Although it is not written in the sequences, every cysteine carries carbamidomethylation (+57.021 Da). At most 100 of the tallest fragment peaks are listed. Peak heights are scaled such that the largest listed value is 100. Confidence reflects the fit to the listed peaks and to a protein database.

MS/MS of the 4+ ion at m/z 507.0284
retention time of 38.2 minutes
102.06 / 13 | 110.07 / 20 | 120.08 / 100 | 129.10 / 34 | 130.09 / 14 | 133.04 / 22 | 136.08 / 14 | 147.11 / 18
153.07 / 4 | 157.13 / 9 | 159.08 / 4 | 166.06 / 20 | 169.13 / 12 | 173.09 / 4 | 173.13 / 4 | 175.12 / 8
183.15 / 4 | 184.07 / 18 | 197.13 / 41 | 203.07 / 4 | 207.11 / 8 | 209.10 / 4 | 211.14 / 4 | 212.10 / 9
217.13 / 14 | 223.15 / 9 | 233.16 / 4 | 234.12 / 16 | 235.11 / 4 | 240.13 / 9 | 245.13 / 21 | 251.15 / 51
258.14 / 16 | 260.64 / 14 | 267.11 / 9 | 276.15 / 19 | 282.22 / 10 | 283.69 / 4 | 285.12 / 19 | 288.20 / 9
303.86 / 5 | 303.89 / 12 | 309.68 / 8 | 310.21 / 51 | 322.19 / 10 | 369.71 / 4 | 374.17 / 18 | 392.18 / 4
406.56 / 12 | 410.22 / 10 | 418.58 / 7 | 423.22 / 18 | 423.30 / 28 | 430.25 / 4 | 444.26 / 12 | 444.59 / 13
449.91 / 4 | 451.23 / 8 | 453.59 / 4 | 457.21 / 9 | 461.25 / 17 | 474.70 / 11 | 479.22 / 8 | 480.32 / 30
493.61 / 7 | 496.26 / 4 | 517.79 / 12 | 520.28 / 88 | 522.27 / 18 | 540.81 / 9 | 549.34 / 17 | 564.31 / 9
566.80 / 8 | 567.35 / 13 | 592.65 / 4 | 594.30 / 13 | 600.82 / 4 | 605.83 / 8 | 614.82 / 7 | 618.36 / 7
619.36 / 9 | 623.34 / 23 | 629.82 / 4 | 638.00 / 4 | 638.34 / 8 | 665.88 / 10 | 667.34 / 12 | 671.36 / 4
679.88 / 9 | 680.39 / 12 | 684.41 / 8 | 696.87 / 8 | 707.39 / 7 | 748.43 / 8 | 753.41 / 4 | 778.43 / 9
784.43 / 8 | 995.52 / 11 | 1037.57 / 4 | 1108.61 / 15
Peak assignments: imm(F) 120.08, y4 520.28, b2 251.15, y1-H2O 129.10, b11^2 623.34, imm(H) 110.07, y2 276.15, b5 522.27, y3 423.22, int PFE 374.17, y1 147.11, y2-H2O 258.14, y4^2 260.64, y1-NH3 130.09, imm(E) 102.06, y5 667.34, b9^2 517.79, b3 322.19, a2 223.15, b12^2 679.88, y16^3 isotope 638.34, b4 451.23, b11-NH3^2 614.82, y8^2 496.26, b12^3 453.59, b13^2 753.41, y16^3 638.00, b12-NH3^2 671.36
Best candidate: LHAEAIKRDPNLFPFEK
Match confidence: firm, 99%
PTMs: none | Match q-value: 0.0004 | Species: Homo sapiens | Measured neutral mass: 2024.084 Da | Order not fixed by the main ion series: I6-D9, P10-N11

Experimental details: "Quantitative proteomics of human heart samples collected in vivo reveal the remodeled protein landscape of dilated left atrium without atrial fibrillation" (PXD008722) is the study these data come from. The material is from Homo sapiens. Sample conditions: material: right atrium biopsy; clinical group: mitral valve regurgitation; fraction: 12. The protease used was trypsin. The mass spectrometer used was Q Exactive, with HCD as the fragmentation method.